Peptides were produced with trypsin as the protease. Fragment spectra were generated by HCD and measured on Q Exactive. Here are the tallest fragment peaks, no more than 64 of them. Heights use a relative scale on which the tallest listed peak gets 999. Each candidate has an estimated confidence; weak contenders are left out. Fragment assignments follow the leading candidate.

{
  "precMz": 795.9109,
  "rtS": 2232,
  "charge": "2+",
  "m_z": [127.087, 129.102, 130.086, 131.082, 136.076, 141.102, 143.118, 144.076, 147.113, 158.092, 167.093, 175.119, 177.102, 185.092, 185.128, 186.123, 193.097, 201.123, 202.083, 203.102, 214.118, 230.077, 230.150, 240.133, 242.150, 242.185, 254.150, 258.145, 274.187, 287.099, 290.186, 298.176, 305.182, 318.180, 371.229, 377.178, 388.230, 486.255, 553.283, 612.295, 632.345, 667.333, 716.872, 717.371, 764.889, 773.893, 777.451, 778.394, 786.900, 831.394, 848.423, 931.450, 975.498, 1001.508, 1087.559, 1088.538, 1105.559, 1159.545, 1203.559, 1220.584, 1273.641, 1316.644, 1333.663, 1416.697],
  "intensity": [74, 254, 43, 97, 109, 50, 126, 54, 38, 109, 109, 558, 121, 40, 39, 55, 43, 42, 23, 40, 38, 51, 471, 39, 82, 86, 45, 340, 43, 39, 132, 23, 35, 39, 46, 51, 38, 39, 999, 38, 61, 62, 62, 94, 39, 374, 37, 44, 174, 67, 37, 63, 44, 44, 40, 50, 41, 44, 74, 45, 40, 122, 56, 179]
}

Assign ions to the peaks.
y10^2+ (553.283); y1 (175.119); a2 (230.150); b2 (258.145); b13 (1416.697); parent-H2O^2+ (786.900); y12-NH3 (1316.644); y1-NH3 (158.092); a1 (131.082); y13^2+ isotope (717.371); y11-NH3 (1203.559); y7-NH3 (831.394); y12^2+ (667.333); y13^2+ (716.872); y5 (632.345); y12 (1333.663); y3 (377.178); y10-NH3 (1088.538); b3 (371.229); y11 (1220.584); y9-NH3 (1001.508); int IS (201.123); y10 (1105.559); b2-H2O (240.133); b4 (486.255); b6-H2O (612.295); y7 (848.423)

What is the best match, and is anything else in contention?
* [Carbamidomethyl]-TVLDSGISEVRSDR	fairly confident, 85%
* other	doubtful, 15%

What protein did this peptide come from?
Alpha-crystallin A chain (CRYAA, P02489), residues 55 to 68.

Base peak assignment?
At m/z 553.283: y10^2+, corresponding to the last 10 residues (SGISEVRSDR), charge 2+.